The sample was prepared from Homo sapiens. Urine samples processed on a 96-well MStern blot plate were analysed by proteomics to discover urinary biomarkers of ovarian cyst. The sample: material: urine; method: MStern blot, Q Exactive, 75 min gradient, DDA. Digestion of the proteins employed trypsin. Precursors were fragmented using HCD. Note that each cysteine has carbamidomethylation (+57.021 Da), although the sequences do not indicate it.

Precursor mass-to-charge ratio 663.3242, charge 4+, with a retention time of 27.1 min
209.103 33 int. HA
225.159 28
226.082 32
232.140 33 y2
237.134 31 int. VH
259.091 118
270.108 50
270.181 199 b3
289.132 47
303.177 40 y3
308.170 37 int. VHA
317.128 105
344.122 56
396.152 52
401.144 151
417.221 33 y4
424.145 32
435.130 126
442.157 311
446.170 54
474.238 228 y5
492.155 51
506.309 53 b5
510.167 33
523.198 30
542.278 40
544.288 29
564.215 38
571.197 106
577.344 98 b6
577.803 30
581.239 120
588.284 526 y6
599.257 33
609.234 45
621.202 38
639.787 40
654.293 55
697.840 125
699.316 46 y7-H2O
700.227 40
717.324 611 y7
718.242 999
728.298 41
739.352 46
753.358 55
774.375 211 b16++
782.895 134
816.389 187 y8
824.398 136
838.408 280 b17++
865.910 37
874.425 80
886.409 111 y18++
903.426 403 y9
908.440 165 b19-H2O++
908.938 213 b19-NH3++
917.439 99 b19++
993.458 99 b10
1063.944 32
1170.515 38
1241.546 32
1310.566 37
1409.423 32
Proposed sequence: AVVVHAGEDDLGRGGNQASVENGNAGR with an M+1 precursor
Probability: 0.90
Bond coverage: 15 of 26; Protein: Extracellular superoxide dismutase [Cu-Zn] (SOD3, P08294); Species: Homo sapiens